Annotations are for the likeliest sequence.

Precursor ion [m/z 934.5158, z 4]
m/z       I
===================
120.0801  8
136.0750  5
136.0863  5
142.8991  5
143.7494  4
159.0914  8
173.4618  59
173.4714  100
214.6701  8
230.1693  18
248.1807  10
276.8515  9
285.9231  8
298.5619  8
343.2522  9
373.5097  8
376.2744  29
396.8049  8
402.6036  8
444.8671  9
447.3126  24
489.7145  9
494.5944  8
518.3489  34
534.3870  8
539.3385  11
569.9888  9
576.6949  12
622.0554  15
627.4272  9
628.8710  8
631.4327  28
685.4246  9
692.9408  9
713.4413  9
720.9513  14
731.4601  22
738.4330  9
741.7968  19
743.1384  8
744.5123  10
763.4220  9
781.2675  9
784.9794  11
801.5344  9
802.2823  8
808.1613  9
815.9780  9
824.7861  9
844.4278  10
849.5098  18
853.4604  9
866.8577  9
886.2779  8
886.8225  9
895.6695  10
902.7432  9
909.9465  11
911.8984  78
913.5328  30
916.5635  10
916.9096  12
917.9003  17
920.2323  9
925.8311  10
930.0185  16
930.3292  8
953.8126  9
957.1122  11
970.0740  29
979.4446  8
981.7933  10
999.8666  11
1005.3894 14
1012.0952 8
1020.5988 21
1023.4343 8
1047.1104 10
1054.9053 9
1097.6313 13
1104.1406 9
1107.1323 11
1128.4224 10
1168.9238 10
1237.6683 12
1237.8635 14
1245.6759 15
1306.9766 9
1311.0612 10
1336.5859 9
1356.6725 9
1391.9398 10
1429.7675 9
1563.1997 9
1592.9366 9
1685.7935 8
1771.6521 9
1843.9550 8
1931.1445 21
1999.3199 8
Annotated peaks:
376.2744,y1 +K[TMT6plex]
447.3126,y2 +A
518.3489,y3 +A
631.4327,y4 +L
744.5123,y5 +I
801.5344,y6 +G
1245.6759,y10
720.9513,b10^2
784.9794,b11^2 +Q
849.5098,b12^2 +E
913.5328,b13^2 +Q
970.0740,b14^2 +L
1020.5988,b15^2 +T
1047.1104,b16-18^2
1097.6313,b17-18^2
930.0185,precursor-18^4
120.0801,immonium F
136.0750,immonium Y
230.1693,intact tag
Peptide call: [TMT6plex]-VAFK[TMT6plex]PPATIGQEQLTATYDGEEEGILAAK[TMT6plex] (90%)
Modifications: a TMT 6/10/11-plex tag on the N-terminus, a TMT 6/10/11-plex tag on K4 and a TMT 6/10/11-plex tag on K29
Elemental formula: C160[13C]12H275N36[15N]3O52
Calculated mass: 3734.0387 Da
Intensity explained: 25%
Protein's organism: Chaetomium thermophilum
Measured neutral mass: 3734.034 Da

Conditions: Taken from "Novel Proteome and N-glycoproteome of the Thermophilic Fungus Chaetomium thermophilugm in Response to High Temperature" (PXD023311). Sample origin: Thermochaetoides thermophila. Conditions of this sample: strain: CGMCC 3.17990; material: mycelium; medium: CCM medium; time: 3 days growth; temperature: 30, 50 and 55 °C mixed in one TMT set; fraction: 18. The enzyme used for digestion was trypsin. Measured on Q Exactive Plus (HCD).